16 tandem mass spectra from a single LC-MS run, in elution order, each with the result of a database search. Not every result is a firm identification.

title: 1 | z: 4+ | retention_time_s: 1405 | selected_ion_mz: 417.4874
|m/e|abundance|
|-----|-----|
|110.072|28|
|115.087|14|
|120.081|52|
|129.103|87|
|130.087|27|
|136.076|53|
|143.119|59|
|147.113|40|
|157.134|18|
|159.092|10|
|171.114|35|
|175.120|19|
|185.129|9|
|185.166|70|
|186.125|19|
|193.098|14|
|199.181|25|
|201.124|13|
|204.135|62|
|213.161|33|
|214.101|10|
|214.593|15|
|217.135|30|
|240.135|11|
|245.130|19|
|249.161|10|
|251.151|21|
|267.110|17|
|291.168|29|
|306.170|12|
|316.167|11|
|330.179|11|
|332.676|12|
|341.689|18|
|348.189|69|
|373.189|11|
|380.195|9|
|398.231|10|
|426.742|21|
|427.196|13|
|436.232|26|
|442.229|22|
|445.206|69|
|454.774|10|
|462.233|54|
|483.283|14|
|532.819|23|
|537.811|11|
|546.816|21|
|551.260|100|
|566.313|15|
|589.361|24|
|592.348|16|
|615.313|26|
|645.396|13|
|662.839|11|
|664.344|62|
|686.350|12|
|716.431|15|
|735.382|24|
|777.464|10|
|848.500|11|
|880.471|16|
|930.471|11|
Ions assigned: y1 = 147.113, y2 = 204.135, y3 = 291.168, y4 = 348.189, y5 = 462.233, b2 = 213.161, b5 = 592.348, b10 2+ = 546.816, y1-H2O = 129.103, y1-NH3 = 130.087, y2-H2O = 186.125, y4-H2O = 330.179, y5-NH3 = 445.206, y7-NH3 = 615.313, y8-NH3 = 686.350, y10-NH3 = 930.471, y13-NH3 2+ = 662.839, b10-H2O 2+ = 537.811, a2 = 185.166, internal-PFA = 316.167, internal-PFAG = 373.189, internal-LHE = 380.195, H immonium = 110.072, F immonium = 120.081
Sequence: VLLHEKPFAGINGSGK (very high, 99%)
Modifications: none

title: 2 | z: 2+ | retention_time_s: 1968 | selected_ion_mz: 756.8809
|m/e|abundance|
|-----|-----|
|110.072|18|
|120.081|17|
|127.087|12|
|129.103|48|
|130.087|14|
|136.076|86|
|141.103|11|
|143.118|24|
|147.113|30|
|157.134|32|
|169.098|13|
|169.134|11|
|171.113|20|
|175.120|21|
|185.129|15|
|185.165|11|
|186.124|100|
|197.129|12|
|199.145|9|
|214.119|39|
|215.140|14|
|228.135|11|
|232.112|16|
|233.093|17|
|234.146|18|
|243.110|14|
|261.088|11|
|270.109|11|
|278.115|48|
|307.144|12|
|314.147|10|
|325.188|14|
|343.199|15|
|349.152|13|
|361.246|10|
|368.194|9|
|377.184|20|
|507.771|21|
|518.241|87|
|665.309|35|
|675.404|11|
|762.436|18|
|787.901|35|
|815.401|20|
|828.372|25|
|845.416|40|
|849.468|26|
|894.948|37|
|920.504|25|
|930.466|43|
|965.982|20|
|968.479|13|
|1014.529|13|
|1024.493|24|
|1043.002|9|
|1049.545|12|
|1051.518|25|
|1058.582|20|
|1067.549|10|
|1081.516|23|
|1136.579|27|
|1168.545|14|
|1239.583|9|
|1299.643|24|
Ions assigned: y1 = 147.113, y3 = 361.246, y7 = 675.404, y8 = 762.436, y9 = 849.468, y10 = 920.504, y11 = 1049.545, y12 = 1136.579, y13 = 1299.643, b2 = 214.119, b3 = 377.184, y1-H2O = 129.103, y1-NH3 = 130.087, a2 = 186.124, Y immonium = 136.076
Sequence: NVYSEASSGGSITLK (very high, 99%)
Modifications: none

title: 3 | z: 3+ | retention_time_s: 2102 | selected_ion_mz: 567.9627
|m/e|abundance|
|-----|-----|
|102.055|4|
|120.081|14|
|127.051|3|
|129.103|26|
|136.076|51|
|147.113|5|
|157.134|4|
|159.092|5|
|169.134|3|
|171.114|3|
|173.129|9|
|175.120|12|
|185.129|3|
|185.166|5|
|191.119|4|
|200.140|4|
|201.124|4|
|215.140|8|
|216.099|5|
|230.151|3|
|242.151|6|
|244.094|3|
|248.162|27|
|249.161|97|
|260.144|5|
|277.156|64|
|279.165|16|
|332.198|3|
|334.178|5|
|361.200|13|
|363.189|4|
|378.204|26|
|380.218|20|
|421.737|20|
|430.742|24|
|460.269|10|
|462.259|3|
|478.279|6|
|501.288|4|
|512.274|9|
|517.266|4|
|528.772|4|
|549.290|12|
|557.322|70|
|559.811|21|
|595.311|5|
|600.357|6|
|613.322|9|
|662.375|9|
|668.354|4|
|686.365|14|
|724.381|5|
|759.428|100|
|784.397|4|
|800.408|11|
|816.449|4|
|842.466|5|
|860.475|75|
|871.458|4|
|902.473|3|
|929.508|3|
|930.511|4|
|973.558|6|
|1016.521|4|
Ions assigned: y1 = 175.120, y2 = 361.200, y3 = 460.269, y4 = 557.322, y4 2+ = 279.165, y5 = 686.365, y6 = 800.408, b2 = 260.144, b4 = 501.288, b5 = 600.357, b8 = 902.473, b9 = 1016.521, y5-H2O = 668.354, E immonium = 102.055, W immonium = 159.092
Sequence: MKLQVSNTNEPVWR (very high, 99%)
Modifications: none
Likely co-fragmented peptide: YLTPLSVDTK, 2+, precursor 568.81. Ions: y1 = 147.113, y2 = 248.162, b2 = 277.156, y3 = 363.189, b3 = 378.204, y4 = 462.259, y5 = 549.290, y6 = 662.375, y7 = 759.428, y8 = 860.475, y9 = 973.558

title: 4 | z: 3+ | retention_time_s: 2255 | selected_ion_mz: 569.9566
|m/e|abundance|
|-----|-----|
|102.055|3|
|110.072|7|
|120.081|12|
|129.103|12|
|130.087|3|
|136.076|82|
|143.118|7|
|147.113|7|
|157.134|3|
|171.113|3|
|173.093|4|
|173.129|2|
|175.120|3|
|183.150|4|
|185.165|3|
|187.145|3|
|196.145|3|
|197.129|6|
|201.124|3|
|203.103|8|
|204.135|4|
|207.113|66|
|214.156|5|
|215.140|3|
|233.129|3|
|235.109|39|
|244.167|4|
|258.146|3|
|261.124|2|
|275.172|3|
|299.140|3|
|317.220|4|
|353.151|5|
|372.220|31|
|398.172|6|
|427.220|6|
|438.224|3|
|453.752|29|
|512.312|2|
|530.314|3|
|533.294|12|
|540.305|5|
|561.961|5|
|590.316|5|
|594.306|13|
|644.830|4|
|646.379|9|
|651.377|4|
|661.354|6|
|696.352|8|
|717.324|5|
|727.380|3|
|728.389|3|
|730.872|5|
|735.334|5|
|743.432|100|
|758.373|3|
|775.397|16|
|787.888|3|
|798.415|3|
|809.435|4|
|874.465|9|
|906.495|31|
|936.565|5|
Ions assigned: y1 = 147.113, y2 = 275.172, y5 = 590.316, y6 = 661.354, y7 = 775.397, y8 = 874.465, b8 = 735.334, y1-H2O = 129.103, y1-NH3 = 130.087, y2-NH3 = 258.146, y7-NH3 = 758.373, b8-H2O = 717.324, a1 = 102.055, a2 = 173.093, F immonium = 120.081
Sequence: EAFTGSAAVVNASDIQK (high, 90%)
Modifications: none

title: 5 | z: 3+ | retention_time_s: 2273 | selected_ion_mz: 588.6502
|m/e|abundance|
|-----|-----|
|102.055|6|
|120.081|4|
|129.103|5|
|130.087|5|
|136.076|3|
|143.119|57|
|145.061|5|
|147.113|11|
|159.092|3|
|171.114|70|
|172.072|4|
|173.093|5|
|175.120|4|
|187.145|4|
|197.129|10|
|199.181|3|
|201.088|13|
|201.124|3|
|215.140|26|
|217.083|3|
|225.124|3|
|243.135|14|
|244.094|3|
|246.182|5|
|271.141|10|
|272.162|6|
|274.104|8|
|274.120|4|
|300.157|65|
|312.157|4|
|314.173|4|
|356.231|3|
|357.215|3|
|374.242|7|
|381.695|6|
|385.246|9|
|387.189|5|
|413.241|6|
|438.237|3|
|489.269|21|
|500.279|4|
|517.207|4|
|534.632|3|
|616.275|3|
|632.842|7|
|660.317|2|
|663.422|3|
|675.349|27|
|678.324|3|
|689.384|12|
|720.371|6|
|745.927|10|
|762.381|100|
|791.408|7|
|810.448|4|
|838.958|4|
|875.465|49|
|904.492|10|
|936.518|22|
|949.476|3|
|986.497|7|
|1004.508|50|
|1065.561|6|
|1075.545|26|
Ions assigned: y1 = 147.113, y8 2+ = 489.269, y10 2+ = 632.842, y11 2+ = 689.384, y12 2+ = 745.927, y13 2+ = 810.448, y14 2+ = 838.958, b2 = 145.061, b3 = 274.104, b4 = 387.189, y1-H2O = 129.103, y1-NH3 = 130.087, E immonium = 102.055, F immonium = 120.081
Sequence: SGELLMRPLKESFEK (high, 90%)
Modifications: none
Likely co-fragmented peptide: VAEISWDQVK, 2+, precursor 587.81. Ions: b2 = 171.114, y2 = 246.182, b3 = 300.157, y3 = 374.242, b4 = 413.241, y5 = 675.349, y6 = 762.381, y7 = 875.465, y8 = 1004.508, y9 = 1075.545

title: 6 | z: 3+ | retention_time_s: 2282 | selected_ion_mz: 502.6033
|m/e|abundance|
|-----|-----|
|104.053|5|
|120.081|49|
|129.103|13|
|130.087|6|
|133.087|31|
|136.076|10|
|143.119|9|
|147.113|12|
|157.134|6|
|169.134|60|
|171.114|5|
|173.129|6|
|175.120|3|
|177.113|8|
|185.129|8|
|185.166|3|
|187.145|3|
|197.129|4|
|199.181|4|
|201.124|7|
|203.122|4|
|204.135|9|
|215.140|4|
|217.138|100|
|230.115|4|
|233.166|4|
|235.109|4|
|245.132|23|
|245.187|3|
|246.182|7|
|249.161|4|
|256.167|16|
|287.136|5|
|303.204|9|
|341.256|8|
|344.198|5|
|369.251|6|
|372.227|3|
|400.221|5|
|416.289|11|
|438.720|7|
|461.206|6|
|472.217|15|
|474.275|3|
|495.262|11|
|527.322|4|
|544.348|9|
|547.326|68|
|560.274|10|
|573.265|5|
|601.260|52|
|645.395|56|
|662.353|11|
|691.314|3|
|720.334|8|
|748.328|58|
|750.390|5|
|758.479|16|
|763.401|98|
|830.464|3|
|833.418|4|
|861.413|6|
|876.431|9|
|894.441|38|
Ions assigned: y1 = 147.113, y2 = 246.182, y4 = 416.289, y5 = 544.348, y6 = 645.395, y7 = 758.479, b4 = 472.217, b5 = 601.260, b6 = 748.328, b7 = 861.413, y1-H2O = 129.103, y1-NH3 = 130.087, y3-H2O = 341.256, y5-NH3 = 527.322, a5 = 573.265, a6 = 720.334, a7 = 833.418, internal-TQG = 287.136, internal-ITQG = 400.221, F immonium = 120.081
Sequence: READEFITQGLVK (very high, 99%)
Modifications: none

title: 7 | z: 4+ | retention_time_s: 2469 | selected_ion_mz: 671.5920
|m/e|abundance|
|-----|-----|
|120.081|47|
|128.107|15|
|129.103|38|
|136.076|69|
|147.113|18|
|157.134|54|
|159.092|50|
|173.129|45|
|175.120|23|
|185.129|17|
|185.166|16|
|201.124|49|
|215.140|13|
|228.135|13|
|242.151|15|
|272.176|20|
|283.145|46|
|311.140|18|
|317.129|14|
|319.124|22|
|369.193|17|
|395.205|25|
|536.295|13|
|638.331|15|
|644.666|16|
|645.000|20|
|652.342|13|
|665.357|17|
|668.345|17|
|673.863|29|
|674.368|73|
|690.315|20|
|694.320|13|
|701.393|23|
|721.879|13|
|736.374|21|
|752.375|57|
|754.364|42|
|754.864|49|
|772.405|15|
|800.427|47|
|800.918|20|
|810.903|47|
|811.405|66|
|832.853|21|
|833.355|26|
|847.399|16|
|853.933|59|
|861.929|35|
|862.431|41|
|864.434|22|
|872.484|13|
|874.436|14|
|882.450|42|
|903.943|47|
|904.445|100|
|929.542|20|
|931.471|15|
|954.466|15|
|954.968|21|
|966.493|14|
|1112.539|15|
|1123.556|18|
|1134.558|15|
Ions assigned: y1 = 147.113, y6 = 652.342, y10 = 1123.556, y14 2+ = 800.918, y15 2+ = 882.450, y17 2+ = 966.493, y17 3+ = 644.666, b6 = 638.331, b7 = 752.375, y1-H2O = 129.103, F immonium = 120.081, Y immonium = 136.076, y17 3+ isotope = 645.000
Sequence: KGAYFANPAYVQIHPTC(cam)IPVHGDK (high, 90%)
Modifications: carbamidomethylation on C17

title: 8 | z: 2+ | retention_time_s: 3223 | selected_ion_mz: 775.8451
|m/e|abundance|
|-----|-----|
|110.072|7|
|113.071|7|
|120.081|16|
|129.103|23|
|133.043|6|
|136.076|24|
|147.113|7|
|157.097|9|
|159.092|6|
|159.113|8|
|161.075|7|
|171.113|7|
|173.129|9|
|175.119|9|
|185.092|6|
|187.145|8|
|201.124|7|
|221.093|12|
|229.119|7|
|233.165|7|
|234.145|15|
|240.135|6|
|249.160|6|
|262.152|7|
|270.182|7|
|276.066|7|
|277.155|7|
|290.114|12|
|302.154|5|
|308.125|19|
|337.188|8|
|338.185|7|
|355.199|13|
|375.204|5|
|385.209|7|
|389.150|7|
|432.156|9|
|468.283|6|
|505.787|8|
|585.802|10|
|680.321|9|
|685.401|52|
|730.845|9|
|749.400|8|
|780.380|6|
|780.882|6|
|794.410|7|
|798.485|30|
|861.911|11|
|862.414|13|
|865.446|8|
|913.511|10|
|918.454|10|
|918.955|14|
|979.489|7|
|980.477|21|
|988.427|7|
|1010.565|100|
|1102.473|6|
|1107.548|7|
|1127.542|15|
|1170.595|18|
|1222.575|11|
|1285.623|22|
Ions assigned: y1 = 147.113, y2 = 234.145, y8 = 988.427, y9 = 1102.473, b3 = 302.154, y1-H2O = 129.103, a2 = 161.075, F immonium = 120.081, Y immonium = 136.076
Sequence: GMIFNGEEFYESK (high, 90%)
Modifications: none
Likely co-fragmented peptide: YGSLFDATQTMVSK, 2+, precursor 774.37. Ions: b2 = 221.093, b3 = 308.125, y7 = 794.410, y8 = 865.446, y9 = 980.477, y10 = 1127.542

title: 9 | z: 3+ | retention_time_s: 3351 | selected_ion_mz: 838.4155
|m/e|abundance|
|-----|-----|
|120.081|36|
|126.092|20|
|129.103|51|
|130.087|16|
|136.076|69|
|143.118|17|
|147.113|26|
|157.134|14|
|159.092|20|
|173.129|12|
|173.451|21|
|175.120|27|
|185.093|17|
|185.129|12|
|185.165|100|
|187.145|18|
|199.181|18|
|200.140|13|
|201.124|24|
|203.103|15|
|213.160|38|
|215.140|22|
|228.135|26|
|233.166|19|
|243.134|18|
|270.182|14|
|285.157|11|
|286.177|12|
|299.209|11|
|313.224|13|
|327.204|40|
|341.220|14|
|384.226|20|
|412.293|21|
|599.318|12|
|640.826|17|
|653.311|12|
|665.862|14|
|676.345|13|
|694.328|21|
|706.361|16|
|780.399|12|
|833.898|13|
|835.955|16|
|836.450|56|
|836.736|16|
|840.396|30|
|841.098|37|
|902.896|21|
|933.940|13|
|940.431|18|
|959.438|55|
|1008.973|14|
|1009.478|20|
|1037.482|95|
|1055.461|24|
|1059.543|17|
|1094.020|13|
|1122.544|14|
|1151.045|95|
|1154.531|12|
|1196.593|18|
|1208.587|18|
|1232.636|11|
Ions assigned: y1 = 175.120, y6 = 780.399, y7 = 940.431, y8 = 1055.461, y9 = 1154.531, y14 2+ = 902.896, y15 2+ = 959.438, y16 2+ = 1008.973, y17 2+ = 1037.482, y18 2+ = 1094.020, y19 2+ = 1122.544, y20 2+ = 1151.045, b2 = 213.160, b3 = 270.182, b4 = 327.204, a2 = 185.165, a4 = 299.209, internal-IE-CO = 215.140, internal-LGG = 228.135, internal-IE = 243.134, internal-GGIG = 285.157, internal-LGGI = 341.220, Y immonium = 136.076, y16 2+ isotope = 1009.478
Sequence: VLGGIGVIETEQYVDC(cam)GEYQKR (very high, 99%)
Modifications: carbamidomethylation on C16

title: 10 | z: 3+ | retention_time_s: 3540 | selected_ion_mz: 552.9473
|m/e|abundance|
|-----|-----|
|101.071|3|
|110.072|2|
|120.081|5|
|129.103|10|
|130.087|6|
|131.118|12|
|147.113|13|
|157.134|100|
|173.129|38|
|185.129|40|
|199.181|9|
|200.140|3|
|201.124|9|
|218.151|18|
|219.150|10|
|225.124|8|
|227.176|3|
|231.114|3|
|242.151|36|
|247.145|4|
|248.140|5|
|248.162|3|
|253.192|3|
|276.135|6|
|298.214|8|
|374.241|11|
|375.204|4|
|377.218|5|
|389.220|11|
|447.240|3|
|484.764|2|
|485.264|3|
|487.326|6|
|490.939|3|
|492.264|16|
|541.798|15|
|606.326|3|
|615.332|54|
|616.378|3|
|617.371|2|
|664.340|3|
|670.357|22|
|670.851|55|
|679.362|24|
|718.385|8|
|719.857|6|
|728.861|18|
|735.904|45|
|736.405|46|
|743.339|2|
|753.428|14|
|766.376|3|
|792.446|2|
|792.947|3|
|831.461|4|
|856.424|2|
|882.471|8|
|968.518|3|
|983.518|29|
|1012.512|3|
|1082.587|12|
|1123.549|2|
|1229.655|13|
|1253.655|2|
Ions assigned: y1 = 147.113, y2 = 248.162, y8 = 831.461, y9 = 968.518, y9 2+ = 484.764, y12 2+ = 664.340, y13 2+ = 728.861, b2 = 201.124, y1-H2O = 129.103, y1-NH3 = 130.087, y13-H2O 2+ = 719.857, a2 = 173.129, H immonium = 110.072
Sequence: TVEEVMHDAANVLTK (high, 90%)
Modifications: none
Likely co-fragmented peptide: ALLQFVTEHEIGVAK, 3+, precursor 552.31. Ions: b2 = 185.129, y2 = 218.151, b3 = 298.214, y4 = 374.241, y5 = 487.326, y7 = 753.428, y8 = 882.471, y9 = 983.518, y10 = 1082.587, y11 = 1229.655

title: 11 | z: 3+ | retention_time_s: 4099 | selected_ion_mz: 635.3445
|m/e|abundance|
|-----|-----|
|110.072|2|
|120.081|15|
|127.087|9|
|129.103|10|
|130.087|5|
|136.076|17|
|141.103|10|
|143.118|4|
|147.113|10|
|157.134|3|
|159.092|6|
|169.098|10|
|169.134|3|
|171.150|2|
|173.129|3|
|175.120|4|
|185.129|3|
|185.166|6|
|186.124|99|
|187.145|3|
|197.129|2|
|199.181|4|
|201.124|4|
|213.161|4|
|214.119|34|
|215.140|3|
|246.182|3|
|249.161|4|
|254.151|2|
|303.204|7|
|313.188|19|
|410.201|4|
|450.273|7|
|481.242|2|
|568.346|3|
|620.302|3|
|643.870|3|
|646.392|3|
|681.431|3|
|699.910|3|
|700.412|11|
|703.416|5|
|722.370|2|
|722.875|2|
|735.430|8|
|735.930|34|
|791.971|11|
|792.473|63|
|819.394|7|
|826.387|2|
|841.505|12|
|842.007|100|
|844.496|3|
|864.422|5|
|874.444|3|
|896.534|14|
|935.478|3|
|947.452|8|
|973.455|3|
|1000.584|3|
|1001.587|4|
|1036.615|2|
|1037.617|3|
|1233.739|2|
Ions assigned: y1 = 147.113, y7 = 819.394, y7 2+ = 410.201, y9 = 947.452, b2 = 185.129, b7 = 568.346, b8 = 681.431, b9 = 844.496, y1-H2O = 129.103, y1-NH3 = 130.087, a2 = 157.134, Y immonium = 136.076
Sequence: LAGGVAVLYIGAPSEVEMK (high, 90%)
Modifications: none

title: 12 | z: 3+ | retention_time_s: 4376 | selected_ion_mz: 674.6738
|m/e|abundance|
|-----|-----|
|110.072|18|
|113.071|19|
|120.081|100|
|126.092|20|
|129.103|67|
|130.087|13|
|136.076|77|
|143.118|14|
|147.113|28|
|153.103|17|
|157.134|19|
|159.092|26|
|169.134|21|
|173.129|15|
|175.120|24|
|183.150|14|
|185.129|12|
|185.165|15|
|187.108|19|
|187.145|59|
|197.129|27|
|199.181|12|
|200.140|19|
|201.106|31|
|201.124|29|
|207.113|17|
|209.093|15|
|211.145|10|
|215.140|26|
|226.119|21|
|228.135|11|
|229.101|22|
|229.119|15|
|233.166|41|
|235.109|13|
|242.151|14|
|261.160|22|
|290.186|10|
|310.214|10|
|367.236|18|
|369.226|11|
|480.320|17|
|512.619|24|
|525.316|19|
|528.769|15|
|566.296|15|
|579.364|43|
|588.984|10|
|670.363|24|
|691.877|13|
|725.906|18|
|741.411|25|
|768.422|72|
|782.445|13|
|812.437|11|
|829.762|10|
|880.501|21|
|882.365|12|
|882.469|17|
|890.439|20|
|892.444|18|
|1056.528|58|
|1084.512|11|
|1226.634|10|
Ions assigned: y1 = 147.113, y4 = 525.316, y7 = 880.501, y14 2+ = 890.439, b7 = 882.365, y1-H2O = 129.103, y1-NH3 = 130.087, b2-NH3 = 226.119, b2-H2O 2+ = 113.071, H immonium = 110.072, F immonium = 120.081
Sequence: NKFDFDDFLNQIHQIK (high, 90%)
Modifications: none

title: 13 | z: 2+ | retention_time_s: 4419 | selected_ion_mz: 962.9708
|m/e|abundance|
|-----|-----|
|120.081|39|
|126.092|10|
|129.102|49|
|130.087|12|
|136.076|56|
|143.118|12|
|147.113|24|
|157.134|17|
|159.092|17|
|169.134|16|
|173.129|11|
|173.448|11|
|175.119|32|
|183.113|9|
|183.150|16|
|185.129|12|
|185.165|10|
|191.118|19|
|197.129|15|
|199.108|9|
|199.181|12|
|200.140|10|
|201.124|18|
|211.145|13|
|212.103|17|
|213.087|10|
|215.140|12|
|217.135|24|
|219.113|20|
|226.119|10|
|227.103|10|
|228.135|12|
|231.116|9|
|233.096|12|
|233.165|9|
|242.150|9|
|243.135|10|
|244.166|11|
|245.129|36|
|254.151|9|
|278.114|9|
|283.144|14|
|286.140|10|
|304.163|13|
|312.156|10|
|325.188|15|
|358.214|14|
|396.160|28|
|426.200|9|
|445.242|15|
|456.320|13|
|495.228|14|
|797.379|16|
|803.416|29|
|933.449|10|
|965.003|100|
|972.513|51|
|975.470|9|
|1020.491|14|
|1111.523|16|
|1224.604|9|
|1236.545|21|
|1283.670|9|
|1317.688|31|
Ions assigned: y1 = 147.113, y7 = 803.416, y9 = 975.470, y11 = 1236.545, y14 2+ = 797.379, b2 = 219.113, y1-H2O = 129.102, y1-NH3 = 130.087, a2 = 191.118, F immonium = 120.081
Sequence: AFIPFITC(cam)GDPDLETTK (high, 90%)
Modifications: carbamidomethylation on C8

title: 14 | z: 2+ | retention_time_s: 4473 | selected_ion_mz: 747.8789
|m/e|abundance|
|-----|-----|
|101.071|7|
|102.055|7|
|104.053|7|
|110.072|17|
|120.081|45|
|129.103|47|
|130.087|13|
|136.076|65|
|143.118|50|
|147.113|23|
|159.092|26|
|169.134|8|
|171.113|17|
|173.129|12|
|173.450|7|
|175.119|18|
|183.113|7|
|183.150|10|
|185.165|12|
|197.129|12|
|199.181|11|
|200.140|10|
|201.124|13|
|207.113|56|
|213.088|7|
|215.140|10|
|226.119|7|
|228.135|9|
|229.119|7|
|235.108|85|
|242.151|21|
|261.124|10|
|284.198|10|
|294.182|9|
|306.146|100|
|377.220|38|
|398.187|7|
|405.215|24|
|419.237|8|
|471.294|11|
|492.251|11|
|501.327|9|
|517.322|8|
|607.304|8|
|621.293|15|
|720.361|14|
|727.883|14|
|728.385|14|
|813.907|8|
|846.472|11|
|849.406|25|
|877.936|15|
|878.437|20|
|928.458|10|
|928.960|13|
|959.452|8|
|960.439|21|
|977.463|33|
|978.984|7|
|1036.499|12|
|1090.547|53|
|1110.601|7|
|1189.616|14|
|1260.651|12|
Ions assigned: y1 = 147.113, y3 = 377.220, y4 = 492.251, y5 = 621.293, y6 = 720.361, y7 = 849.406, y8 = 977.463, y9 = 1090.547, y10 = 1189.616, y11 = 1260.651, b2 = 235.108, b3 = 306.146, b4 = 405.215, y1-H2O = 129.103, y1-NH3 = 130.087, y8-H2O = 959.452, y8-NH3 = 960.439, a2 = 207.113, internal-AV-CO = 143.118, internal-AV = 171.113, internal-EV-CO = 201.124, internal-EV = 229.119, internal-IQ = 242.151, internal-AVI = 284.198, Q immonium = 101.071, E immonium = 102.055, M immonium = 104.053, Y immonium = 136.076
Sequence: YAAVIQEVEDMVK (very high, 99%)
Modifications: none

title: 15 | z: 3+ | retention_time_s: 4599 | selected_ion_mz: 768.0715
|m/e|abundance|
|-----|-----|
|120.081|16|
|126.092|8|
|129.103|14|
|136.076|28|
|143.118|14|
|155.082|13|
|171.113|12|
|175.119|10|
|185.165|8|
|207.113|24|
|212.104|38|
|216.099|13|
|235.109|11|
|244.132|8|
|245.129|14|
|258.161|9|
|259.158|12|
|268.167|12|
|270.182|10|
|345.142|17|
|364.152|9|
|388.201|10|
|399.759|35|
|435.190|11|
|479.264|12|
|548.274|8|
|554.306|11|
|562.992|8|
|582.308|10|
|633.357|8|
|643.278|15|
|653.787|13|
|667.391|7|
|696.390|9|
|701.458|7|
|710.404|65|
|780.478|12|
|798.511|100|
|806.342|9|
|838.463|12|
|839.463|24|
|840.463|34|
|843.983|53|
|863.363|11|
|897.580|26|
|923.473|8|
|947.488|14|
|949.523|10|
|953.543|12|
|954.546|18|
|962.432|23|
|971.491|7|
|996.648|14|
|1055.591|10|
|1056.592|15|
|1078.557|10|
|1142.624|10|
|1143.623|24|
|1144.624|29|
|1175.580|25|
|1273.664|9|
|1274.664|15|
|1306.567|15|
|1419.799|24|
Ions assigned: y7 = 701.458, y8 = 798.511, y8 2+ = 399.759, y9 = 897.580, y10 = 996.648, b6 = 643.278, b7 = 806.342, b8 = 863.363, b9 = 962.432, b12 = 1306.567, y1-H2O = 129.103, internal-GVS = 244.132, internal-PGL = 268.167, internal-GLV = 270.182, internal-SQE = 345.142, Y immonium = 136.076
Sequence: APDEMVYGVSQEVVPGLVATLK (high, 90%)
Modifications: none

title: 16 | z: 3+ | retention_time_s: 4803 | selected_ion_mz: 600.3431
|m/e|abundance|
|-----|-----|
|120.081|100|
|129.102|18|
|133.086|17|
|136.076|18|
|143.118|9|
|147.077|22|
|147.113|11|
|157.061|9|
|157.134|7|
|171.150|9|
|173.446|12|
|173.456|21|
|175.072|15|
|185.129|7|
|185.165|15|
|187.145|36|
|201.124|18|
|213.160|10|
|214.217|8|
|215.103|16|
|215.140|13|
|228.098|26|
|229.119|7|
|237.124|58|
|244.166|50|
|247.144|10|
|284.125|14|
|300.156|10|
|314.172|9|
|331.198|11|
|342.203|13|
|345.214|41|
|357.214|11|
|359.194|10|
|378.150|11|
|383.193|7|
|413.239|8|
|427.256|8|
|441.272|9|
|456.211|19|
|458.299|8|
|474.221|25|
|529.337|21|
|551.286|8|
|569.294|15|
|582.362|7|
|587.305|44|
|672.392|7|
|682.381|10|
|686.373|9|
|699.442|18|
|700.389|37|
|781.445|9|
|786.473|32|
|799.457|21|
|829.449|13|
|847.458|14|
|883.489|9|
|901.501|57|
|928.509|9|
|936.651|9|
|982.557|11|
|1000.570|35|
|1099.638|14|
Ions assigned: y1 = 147.113, y2 = 244.166, y3 = 345.214, y4 = 458.299, y5 = 529.337, y7 = 699.442, y8 = 786.473, y9 = 901.501, y10 = 1000.570, b2 = 175.072, b7 = 686.373, b8 = 799.457, y1-H2O = 129.102, y4-NH3 = 441.272, y6-H2O = 582.362, y9-H2O = 883.489, y10-H2O = 982.557, b2-H2O = 157.061, b3-H2O = 228.098, b8-H2O = 781.445, a2 = 147.077, internal-DII = 342.203, internal-AALT = 357.214
Sequence: SSAVDIIIVDSVAALTPK (moderate, 70%); alternatively SSAVDIIVIDSVAALTPK (very low, 5%); alternatively other (very low, 25%)

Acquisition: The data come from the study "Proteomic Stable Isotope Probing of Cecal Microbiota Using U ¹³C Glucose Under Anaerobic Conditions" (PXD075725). Experimental condition: organism: mouse cecal microbiota; treatment: 100% U-13C glucose labelling; medium: deoxygenated M9 medium with 0.3 g/L sodium thioglycolate; setting: anaerobic incubation. Proteins were cut into peptides with trypsin. Acquired on Orbitrap Fusion Lumos with HCD.